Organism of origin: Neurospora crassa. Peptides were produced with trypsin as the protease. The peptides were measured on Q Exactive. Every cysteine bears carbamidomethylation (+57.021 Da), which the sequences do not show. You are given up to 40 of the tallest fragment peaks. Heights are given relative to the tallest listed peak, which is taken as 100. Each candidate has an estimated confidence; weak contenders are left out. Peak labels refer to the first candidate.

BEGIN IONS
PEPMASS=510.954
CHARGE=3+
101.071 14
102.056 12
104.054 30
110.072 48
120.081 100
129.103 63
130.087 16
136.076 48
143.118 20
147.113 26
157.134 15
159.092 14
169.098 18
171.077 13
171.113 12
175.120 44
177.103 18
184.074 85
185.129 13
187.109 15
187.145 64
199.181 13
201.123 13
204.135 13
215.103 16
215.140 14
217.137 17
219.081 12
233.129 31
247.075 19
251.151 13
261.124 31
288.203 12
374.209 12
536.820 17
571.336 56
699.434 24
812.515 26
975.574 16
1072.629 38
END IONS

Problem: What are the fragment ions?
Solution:
175.120	y1 +R
288.203	y2 +I
571.336	y4 +PW
699.434	y5 +K
812.515	y6 +L
975.574	y7 +Y
1072.629	y8 +P
536.820	y8++
215.103	b2 +VD
187.109	a2
374.209	LPY internal
104.054	imm(M)
136.076	imm(Y)
159.092	imm(W)

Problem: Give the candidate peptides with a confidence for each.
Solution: VDMLPYLKPWIR [confident]

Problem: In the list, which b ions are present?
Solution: b2.

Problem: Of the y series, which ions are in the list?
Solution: y1, y2, y4, y5, y6, y7 and y8.

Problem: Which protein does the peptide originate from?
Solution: USP domain-containing protein (NCU00320, U9W8J1), residues 1973 to 1984.

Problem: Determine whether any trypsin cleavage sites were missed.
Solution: It has none.